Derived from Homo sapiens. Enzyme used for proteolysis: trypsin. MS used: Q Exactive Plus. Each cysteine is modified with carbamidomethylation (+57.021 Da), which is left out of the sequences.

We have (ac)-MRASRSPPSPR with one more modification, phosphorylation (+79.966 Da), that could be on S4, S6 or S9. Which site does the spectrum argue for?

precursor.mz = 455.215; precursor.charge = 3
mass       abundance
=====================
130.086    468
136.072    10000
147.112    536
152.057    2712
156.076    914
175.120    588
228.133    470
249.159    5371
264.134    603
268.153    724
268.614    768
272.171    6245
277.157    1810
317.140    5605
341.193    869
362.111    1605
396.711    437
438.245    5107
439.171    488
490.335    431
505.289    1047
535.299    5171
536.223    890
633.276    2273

Localized to S9: (ac)-MRASRSPPS(ph)PR. Take y5^2 at 317.140, y4 at 536.223 and y5 at 633.276: this evidence fits S9 and not S6. Looking at y5^2 at 317.140, y4 at 536.223 and y5 at 633.276, the match is with S9, not with S4.

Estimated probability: 99%
Marked peaks: y1 (175.120), y5-H3PO4^2 (268.153), y4^2 (268.614), y2 (272.171), y5^2 (317.140), y3-H3PO4 (341.193), int PPS(ph) (362.111), y4-H3PO4 (438.245), y3 (439.171), y5-H3PO4 (535.299), y4 (536.223), y5 (633.276)